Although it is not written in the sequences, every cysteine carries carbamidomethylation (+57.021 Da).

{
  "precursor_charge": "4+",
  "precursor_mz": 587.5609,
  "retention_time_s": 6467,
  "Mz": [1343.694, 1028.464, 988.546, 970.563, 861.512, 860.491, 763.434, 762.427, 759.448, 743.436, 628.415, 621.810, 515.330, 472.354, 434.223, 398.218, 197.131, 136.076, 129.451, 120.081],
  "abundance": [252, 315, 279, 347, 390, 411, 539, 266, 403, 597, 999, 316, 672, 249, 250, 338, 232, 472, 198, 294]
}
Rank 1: DSLEKQEESITVQTMINILR (90%)
PTMs: none
Chemical formula: C99H171N27O36S
Calculated monoisotopic mass: 2346.2101 Da
Mass error: +1.9 ppm
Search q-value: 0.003
Species: Rattus norvegicus
Measured neutral mass: 2346.214 Da
What each peak is: 515.330: y4; 628.415: y5; 759.448: y6; 860.491: y7; 970.563: y8-H2O; 988.546: y8; 1028.464: b9-H2O

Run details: The biological source of the sample is Rattus norvegicus. Digestion protease: trypsin. MS instrument: Orbitrap Exploris 480 | fragmentation: HCD.